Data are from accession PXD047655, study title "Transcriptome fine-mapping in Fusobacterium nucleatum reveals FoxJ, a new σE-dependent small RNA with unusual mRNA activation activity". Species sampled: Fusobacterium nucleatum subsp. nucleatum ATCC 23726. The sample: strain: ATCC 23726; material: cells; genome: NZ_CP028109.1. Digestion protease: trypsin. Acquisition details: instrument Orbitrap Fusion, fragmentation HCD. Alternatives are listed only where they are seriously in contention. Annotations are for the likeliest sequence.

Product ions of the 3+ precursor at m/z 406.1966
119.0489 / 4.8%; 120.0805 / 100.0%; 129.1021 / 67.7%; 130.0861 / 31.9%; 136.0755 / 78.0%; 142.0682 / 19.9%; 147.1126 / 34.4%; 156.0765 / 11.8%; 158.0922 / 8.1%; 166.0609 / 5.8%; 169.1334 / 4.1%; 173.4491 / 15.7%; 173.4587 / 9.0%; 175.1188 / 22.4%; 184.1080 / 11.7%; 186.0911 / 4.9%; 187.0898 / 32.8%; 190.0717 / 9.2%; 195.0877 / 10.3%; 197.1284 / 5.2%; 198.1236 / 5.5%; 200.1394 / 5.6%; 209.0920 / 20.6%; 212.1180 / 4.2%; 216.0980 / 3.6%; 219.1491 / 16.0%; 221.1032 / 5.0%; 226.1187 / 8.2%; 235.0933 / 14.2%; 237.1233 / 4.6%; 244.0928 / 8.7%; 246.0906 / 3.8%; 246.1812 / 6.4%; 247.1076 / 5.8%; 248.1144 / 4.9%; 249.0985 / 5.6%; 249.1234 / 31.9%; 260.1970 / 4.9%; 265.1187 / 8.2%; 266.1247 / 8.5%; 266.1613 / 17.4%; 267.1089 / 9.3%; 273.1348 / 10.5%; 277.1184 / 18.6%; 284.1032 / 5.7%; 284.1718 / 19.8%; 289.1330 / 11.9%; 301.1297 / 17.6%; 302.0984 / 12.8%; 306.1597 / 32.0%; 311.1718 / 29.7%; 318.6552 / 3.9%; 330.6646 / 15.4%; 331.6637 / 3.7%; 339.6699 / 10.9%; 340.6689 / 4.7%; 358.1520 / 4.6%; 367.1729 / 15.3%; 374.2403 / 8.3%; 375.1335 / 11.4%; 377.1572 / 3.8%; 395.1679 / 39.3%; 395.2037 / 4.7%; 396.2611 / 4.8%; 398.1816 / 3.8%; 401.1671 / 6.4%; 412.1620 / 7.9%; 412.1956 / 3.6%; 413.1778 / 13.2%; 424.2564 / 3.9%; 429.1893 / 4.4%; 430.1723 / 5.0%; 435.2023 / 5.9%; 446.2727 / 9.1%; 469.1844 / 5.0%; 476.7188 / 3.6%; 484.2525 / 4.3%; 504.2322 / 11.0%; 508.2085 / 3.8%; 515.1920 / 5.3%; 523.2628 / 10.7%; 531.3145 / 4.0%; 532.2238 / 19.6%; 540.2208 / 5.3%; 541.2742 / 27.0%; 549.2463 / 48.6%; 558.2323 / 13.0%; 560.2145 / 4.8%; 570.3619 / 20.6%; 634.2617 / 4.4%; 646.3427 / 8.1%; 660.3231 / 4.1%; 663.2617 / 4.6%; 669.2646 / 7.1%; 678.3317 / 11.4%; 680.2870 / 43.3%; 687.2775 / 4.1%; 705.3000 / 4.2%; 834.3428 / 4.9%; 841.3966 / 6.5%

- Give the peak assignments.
  Imm-F at 120.0805, Imm-Y at 136.0755, y1-H2O at 129.1021, int HGAE at 395.1679, y1 at 147.1126, y1-NH3 at 130.0861, y5 at 541.2742, y2 at 284.1718, y2-H2O at 266.1613, a2 at 219.1491, y6-H2O 2+ at 330.6646, b6 2+ at 367.1729, y6 at 678.3317, y6 2+ at 339.6699, y5-H2O at 523.2628, int HGA at 266.1247, int EYH-H2O at 412.1620, y7 at 841.3966, int EYH at 430.1723, y3-H2O at 395.2037, int YHG at 358.1520, int YHGA at 429.1893, y4 at 484.2525, y6-H2O at 660.3231, y8-H2O 2+ at 476.7188, y7-H2O 2+ at 412.1956

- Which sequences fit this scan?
  1. VFEYHGAEHK | 0.99

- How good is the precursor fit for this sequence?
  The m/z calculates to 406.1964, so the error is +0.6 ppm.

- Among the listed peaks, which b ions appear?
  b6.

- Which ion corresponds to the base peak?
  The peak at m/z 120.0805 belongs to Imm-F, i.e. the immonium ion of phenylalanine.

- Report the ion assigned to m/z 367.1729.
  Assignment for m/z 367.1729: b6 2+, i.e. the first 6 residues (VFEYHG), charge 2+.